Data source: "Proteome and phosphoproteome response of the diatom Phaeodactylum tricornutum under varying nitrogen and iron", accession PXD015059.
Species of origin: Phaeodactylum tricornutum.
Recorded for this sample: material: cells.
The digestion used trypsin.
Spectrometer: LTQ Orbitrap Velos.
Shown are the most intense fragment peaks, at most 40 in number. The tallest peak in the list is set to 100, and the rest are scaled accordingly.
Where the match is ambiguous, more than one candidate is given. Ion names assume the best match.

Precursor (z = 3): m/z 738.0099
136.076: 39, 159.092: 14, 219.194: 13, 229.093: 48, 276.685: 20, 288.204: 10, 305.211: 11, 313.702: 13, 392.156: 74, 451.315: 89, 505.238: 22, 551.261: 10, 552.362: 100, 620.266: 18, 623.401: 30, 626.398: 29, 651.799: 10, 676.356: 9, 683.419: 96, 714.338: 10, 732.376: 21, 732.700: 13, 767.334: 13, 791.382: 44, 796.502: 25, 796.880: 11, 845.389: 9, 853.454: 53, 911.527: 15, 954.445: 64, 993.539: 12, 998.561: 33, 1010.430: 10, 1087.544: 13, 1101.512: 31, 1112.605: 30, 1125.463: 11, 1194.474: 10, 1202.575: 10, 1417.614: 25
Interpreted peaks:
136.076	Imm-Y
159.092	Imm-W
229.093	b2
276.685	y2^2
305.211	cleaved tag
392.156	b3
451.315	y1
505.238	b4
552.362	y2
620.266	b5
623.401	y3
714.338	y10-18^2
767.334	b6
796.880	y11^2
845.389	y12-18^2
853.454	y5
1010.430	b8
1087.544	y7
1125.463	b9
1194.474	b10-18
1202.575	y8
First choice: NNYIDFGWDSFDDATK[iTRAQ8plex]
Confidence in the match: 99%
Modifications: an iTRAQ 8-plex tag on K16
Elemental formula: C93[13C]7H138N23[15N]O33
Precursor error: +0.7 ppm
Explained intensity: 55%
Residues whose order the peaks leave open: G7-W8, S10-F11